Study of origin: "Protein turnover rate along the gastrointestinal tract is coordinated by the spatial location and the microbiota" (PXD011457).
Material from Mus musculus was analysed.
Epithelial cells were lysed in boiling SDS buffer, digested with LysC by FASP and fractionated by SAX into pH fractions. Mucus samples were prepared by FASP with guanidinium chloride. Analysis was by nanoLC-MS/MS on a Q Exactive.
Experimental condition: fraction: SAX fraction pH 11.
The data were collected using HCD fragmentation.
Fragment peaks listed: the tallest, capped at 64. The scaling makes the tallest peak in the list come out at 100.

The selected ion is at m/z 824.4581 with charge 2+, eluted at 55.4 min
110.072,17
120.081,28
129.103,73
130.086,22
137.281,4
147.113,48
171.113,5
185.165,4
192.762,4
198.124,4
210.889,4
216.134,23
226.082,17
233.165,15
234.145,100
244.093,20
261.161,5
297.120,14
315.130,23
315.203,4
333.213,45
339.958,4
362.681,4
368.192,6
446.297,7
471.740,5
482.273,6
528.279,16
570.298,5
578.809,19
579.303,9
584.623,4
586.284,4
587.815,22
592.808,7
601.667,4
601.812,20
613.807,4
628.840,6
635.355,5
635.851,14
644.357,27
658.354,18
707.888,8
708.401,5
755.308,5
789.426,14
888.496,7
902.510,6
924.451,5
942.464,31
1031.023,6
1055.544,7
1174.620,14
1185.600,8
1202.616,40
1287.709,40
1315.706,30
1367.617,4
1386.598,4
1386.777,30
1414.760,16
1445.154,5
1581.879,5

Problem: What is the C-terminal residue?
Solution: That is lysine (K).

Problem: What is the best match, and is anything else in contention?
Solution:
#1 ENAVKREDLFIVSK (99%)

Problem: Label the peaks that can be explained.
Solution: [(234.145, "y2"), (129.103, "y1-18"), (147.113, "y1"), (333.213, "y3"), (1287.709, "a11"), (1202.616, "b10"), (942.464, "b8"), (1315.706, "b11"), (1386.777, "a12"), (120.081, "immonium F"), (315.130, "b3"), (216.134, "y2-18"), (130.086, "y1-17"), (601.812, "b10^2"), (244.093, "b2"), (658.354, "b11^2"), (226.082, "b2-18"), (1414.760, "b12"), (528.279, "b9^2"), (233.165, "internal LF-28"), (297.120, "b3-18"), (1174.620, "a10"), (1185.600, "b10-17"), (707.888, "b12^2"), (592.808, "b10-18^2"), (446.297, "y4"), (1055.544, "b9"), (924.451, "b8-18"), (171.113, "internal AV"), (471.740, "b8^2"), (261.161, "internal LF"), (315.203, "y3-18")]